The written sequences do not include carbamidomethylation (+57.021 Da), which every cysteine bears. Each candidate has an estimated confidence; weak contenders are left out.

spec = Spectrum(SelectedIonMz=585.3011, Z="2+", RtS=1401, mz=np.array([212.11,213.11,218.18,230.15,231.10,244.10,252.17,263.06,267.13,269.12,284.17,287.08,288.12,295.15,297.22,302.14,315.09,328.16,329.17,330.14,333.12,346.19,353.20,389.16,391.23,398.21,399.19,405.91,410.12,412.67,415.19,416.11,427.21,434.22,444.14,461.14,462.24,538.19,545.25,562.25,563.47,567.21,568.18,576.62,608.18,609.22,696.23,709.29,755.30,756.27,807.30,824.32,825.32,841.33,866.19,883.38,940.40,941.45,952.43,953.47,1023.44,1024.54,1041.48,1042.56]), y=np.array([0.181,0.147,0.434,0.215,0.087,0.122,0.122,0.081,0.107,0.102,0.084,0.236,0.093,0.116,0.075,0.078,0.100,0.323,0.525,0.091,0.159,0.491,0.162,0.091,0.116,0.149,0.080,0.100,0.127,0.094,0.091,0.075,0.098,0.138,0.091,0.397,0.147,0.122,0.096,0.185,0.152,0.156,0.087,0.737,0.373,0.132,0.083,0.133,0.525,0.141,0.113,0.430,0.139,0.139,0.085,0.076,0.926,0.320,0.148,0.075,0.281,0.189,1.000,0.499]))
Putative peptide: KTGQFFDQAK (very high)
Modified residues: none
Calculated monoisotopic mass: 1168.5877 Da
Mass error: -0.0 ppm
Share of listed intensity explained: 75%
Bond coverage: 9 of 9
Protein: N-acetyl-S-alkylcysteine sulfoxide monooxygenase (cmoJ, O34974)
Observed mass: 1168.588 Da
Stretches of unproven order: none
Peak identities: {"212.11": "b2-H2O", "218.18": "y2", "230.15": "b2", "269.12": "b3-H2O", "287.08": "b3", "328.16": "y3-H2O", "329.17": "y3-NH3", "346.19": "y3", "398.21": "b4-NH3", "415.19": "b4", "444.14": "y4-NH3", "461.14": "y4", "462.24": "y4 isotope", "545.25": "b5-NH3", "562.25": "b5", "576.62": "precursor-H2O 2+", "608.18": "y5", "609.22": "y5 isotope", "709.29": "b6", "755.30": "y6", "756.27": "y6 isotope", "807.30": "b7-NH3", "824.32": "b7", "825.32": "b7 isotope", "883.38": "y7", "940.40": "y8", "941.45": "y8 isotope", "952.43": "b8", "953.47": "b8 isotope", "1023.44": "b9", "1024.54": "b9 isotope", "1041.48": "y9", "1042.56": "y9 isotope"}

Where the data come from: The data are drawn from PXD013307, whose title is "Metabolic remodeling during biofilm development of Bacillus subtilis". The material is from Bacillus subtilis subsp. subtilis NCIB 3610 = ATCC 6051 = DSM 10. Experimental condition: strain: NCIB 3610; material: pellicle biofilm cells; time: 28 h. The proteins were cleaved with trypsin. Fragmented by HCD. Expect fragment mass errors of up to 0.5 m/z.